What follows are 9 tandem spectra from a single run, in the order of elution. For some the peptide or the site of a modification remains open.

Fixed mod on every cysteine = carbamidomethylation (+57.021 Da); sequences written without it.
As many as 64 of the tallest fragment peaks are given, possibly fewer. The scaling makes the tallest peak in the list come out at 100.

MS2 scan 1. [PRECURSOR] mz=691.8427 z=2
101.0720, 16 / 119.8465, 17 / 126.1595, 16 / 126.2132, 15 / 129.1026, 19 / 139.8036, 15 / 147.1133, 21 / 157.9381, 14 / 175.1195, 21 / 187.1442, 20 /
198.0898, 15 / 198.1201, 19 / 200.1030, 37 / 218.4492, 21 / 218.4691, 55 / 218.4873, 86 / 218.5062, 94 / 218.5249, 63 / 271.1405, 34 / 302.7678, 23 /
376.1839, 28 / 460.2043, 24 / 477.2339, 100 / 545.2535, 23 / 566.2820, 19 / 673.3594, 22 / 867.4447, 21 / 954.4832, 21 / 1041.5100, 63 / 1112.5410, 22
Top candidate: unassigned

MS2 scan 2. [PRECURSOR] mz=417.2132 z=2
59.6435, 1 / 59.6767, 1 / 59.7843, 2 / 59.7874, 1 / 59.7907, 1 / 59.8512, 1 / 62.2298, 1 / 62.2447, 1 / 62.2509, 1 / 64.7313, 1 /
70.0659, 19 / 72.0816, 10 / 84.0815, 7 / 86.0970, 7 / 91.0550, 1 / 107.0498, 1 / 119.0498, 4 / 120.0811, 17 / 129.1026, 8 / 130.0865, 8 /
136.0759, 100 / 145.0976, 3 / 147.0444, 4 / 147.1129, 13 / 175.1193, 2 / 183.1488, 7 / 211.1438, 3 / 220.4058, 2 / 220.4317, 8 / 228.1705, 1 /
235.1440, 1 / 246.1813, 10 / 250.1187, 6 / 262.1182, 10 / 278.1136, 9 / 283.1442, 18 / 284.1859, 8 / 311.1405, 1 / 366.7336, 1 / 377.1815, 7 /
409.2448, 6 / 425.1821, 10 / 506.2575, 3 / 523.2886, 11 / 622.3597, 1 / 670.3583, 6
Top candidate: ESAHYVK, 30%
Peak labels: 147.1129 y1, 246.1813 y2, 409.2448 y3, 425.1821 b4, 129.1026 y1-H2O, 130.0865 y1-NH3, 228.1705 y2-H2O, 72.0816 V immonium, 84.0815 K-NH3 immonium, 136.0759 Y immonium

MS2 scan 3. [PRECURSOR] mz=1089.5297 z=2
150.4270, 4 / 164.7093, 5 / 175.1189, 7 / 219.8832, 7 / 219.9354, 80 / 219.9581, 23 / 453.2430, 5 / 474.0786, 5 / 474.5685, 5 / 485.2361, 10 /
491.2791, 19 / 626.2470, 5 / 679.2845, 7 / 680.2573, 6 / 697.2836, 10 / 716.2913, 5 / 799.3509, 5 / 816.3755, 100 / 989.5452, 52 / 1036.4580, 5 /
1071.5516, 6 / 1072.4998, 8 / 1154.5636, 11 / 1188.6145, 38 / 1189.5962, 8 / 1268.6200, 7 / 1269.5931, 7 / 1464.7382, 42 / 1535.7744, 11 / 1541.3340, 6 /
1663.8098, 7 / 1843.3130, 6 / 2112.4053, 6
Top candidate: NANNTGAAPVNPLQPANEEEK, 90%
Source protein: LD44914p (Dmel\CG1635, Q95TK5) | Protein's organism: Drosophila melanogaster
Peak labels: 816.3755 y7, 1154.5636 y10, 1268.6200 y11, 1464.7382 y13, 1535.7744 y14, 1663.8098 y16, 799.3509 y7-NH3, 626.2470 b7-NH3, 697.2836 b8-NH3

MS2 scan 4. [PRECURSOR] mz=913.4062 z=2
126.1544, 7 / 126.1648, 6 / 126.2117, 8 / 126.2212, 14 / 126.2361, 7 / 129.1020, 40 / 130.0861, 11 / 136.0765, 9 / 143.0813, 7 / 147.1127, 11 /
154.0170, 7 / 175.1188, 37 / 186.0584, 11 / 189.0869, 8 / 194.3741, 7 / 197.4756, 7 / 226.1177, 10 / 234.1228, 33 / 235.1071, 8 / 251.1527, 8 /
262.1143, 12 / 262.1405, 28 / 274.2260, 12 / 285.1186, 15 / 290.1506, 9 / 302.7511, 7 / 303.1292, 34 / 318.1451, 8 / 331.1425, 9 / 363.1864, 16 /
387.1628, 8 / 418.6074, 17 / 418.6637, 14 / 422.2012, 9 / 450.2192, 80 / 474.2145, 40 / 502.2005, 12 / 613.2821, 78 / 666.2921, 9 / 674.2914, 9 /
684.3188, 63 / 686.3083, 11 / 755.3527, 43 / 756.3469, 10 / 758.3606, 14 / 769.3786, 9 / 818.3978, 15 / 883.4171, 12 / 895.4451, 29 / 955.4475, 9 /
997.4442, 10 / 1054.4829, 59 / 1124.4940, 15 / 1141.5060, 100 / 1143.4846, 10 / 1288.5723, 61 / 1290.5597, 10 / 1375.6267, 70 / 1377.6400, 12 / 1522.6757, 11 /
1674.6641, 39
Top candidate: no reliable match

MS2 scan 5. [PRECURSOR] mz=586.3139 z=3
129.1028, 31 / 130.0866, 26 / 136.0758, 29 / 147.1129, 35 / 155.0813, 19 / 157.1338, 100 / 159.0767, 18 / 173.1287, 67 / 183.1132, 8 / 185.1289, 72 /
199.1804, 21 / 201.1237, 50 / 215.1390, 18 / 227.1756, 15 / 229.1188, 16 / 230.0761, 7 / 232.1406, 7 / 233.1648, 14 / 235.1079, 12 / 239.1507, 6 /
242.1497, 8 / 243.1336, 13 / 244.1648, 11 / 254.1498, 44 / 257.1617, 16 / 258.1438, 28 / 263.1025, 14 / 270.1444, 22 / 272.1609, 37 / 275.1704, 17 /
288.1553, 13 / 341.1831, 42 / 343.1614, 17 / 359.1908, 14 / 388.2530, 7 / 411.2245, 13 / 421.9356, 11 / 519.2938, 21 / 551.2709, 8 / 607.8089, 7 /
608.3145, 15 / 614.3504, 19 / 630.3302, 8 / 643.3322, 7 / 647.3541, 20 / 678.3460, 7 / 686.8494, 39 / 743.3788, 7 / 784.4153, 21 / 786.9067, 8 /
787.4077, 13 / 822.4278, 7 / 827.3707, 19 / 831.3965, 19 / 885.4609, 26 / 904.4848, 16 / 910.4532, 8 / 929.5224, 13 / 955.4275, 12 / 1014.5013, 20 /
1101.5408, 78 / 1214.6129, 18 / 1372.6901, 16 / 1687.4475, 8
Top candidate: IADMVERAKEEAGIPK, 85%
Source protein: N-acetyl-D-glucosamine kinase (Nagk, Q9VF86) | Protein's organism: Drosophila melanogaster
Peak labels: 147.1129 y1, 244.1648 y2, 614.3504 y6, 786.9067 y14 2+, 822.4278 y15 2+, 185.1289 b2, 129.1028 y1-H2O, 130.0866 y1-NH3, 157.1338 a2, 272.1609 a3, 242.1497 AGI internal, 787.4077 y14 2+ iso1

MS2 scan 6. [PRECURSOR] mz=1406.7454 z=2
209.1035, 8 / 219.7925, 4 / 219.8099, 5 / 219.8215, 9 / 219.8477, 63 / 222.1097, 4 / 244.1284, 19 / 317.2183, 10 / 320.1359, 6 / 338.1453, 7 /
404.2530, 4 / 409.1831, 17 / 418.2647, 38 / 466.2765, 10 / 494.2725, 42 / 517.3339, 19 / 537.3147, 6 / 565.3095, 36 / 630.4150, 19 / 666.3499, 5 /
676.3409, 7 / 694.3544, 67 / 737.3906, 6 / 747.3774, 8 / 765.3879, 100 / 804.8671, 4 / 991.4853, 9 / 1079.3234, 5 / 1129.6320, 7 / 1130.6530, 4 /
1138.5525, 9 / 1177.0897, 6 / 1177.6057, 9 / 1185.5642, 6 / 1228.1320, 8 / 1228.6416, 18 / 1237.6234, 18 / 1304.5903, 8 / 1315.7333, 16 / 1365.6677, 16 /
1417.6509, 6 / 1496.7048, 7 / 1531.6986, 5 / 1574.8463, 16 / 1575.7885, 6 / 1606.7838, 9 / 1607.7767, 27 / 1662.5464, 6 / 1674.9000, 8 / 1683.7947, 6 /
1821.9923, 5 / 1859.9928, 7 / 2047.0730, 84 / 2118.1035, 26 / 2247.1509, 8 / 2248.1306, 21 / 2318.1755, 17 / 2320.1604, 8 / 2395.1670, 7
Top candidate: no reliable match
Part of the spectrum fits: TAAIHAEAPEFVQMSVEQEILVTGIK/2 at m/z 1406.24, with 244.1284 b3, 317.2183 y3, 418.2647 y4, 494.2725 b5, 517.3339 y5, 565.3095 b6, 630.4150 y6, 694.3544 b7, 765.3879 b8, 991.4853 b10, 1138.5525 b11, 1237.6234 b12, 1574.8463 y14, 2047.0730 y18, 2118.1035 y19, 2247.1509 y20

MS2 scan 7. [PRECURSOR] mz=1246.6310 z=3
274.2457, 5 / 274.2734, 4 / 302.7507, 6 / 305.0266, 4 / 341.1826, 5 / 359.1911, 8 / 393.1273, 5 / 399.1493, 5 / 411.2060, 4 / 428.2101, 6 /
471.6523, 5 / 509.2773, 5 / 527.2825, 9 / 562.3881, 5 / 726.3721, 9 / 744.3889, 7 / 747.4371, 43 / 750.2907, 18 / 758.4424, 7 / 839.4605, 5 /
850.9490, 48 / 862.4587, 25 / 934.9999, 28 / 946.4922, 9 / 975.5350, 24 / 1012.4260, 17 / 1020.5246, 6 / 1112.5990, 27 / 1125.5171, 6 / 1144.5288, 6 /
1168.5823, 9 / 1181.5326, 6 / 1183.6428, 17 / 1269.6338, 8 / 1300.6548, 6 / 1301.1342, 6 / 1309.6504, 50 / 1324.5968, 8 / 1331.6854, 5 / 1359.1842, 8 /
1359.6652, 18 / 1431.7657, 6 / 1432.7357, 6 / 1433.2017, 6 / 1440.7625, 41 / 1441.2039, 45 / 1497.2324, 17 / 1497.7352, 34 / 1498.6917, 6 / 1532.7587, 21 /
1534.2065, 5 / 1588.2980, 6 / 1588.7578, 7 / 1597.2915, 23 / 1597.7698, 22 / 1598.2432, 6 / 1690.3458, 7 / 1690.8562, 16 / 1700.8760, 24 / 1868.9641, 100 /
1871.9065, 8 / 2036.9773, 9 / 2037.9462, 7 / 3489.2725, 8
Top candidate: none found

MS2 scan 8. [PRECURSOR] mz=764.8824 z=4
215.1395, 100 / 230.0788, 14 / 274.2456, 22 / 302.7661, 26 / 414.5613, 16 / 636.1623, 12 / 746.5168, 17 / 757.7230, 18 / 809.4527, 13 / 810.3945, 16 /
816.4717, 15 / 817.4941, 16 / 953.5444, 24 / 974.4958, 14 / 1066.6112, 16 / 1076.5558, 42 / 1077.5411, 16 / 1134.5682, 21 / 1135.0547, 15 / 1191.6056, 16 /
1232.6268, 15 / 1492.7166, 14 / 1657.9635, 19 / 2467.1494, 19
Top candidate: TIINSM[+15.9949]NDGFDSQHVESVLHNLELSLK, 90%
Source protein: Presequence protease, mitochondrial (CG3107, Q9V9E3) | Protein's organism: Drosophila melanogaster
Peak labels: 816.4717 y7, 953.5444 y8, 1066.6112 y9, 809.4527 y14 2+, 974.4958 y17 2+, 1076.5558 y19 2+, 215.1395 b2, 230.0788 ND internal

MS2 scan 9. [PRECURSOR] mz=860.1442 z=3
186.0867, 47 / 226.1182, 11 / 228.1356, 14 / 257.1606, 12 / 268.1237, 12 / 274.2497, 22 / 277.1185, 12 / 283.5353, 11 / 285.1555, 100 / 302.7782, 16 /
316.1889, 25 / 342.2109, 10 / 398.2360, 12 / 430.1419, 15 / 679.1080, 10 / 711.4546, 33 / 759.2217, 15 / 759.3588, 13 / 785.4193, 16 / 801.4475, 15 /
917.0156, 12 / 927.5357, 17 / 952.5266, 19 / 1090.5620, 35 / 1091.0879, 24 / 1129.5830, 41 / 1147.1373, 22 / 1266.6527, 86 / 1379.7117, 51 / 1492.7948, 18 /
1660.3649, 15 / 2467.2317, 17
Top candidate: unidentified

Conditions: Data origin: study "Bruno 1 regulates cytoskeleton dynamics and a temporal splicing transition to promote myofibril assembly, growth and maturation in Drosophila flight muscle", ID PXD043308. Source species: Drosophila melanogaster. The sample: material: flight muscle. Digest: trypsin. How were the spectra acquired? On Q Exactive HF, using HCD.